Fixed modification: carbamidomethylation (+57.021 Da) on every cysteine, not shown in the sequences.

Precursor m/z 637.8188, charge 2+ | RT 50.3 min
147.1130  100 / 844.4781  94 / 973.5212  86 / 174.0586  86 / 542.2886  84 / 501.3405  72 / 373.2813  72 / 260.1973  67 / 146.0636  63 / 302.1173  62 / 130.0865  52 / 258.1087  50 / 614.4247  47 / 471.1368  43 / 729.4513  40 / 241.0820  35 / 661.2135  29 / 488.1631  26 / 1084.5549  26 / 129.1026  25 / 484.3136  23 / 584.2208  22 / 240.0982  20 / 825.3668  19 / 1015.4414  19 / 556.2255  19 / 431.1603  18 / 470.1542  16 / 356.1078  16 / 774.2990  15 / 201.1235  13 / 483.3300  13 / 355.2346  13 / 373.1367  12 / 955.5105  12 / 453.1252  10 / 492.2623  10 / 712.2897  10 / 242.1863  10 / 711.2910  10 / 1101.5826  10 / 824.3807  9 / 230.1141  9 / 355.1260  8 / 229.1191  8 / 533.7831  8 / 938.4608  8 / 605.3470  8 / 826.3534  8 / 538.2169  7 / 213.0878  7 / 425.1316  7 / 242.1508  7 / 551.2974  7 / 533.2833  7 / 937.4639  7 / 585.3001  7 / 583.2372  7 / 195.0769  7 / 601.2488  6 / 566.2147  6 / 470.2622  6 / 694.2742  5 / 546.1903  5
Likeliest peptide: (+42.01)-MQEDDIQLLK
Probability correct: 99%
Alternative assignments: n/a
Calculated mass: 1273.6224 Da
Mass error: +0.5 ppm
Organism: Homo sapiens
Assigned peaks: y1-H2O (129.1026), y1-NH3 (130.0865), a1 (146.0636), y1 (147.1130), b1 (174.0586), int. DI-CO (201.1235), int. DI (229.1191), int. QE-CO (230.1141), int. QE-H2O (240.0982), int. IQ (242.1508), y2-H2O (242.1863), int. QE (258.1087), y2 (260.1973), b2 (302.1173), int. QED-H2O (355.1260), int. IQL (355.2346), int. QED (373.1367), y3 (373.2813), b3 (431.1603), int. DIQL (470.2622), y4-H2O (483.3300), y4-NH3 (484.3136), int. QEDD (488.1631), y4 (501.3405), y9-H2O++ (542.2886), b4 (546.1903), y9++ (551.2974), y5 (614.4247), b5 (661.2135), y6 (729.4513), b6 (774.2990), y7 (844.4781), y8-H2O (955.5105), y8 (973.5212), b8 (1015.4414), y9-NH3 (1084.5549), y9 (1101.5826)

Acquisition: organism=Homo sapiens. Fragmented using HCD.